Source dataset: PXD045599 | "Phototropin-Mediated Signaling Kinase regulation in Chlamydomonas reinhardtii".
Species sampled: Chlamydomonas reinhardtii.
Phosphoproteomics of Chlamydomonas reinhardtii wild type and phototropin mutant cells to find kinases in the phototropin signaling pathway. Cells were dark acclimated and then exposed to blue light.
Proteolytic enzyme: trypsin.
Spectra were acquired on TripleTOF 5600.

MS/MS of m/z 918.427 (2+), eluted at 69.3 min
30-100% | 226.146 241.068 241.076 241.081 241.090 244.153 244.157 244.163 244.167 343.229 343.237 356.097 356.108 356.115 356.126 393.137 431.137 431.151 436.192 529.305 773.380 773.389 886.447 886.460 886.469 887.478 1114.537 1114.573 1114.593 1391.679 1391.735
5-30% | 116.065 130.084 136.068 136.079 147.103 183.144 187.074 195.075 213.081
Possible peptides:
1. EEDAGGYDLLDEGEVPK 90%
Mods: none | Calculated monoisotopic mass: 1834.8109 Da | Matched intensity: 32% | Backbone bonds with an ion: 7 of 16 | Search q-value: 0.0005
Fragment assignments:
m/z 244.167: y2
m/z 343.237: y3
m/z 529.305: y5
m/z 773.380: y7
m/z 886.460: y8
m/z 1114.573: y10
m/z 1391.679: y13
m/z 241.081: b2-H2O
m/z 356.108: b3-H2O
m/z 136.079: imm(Y)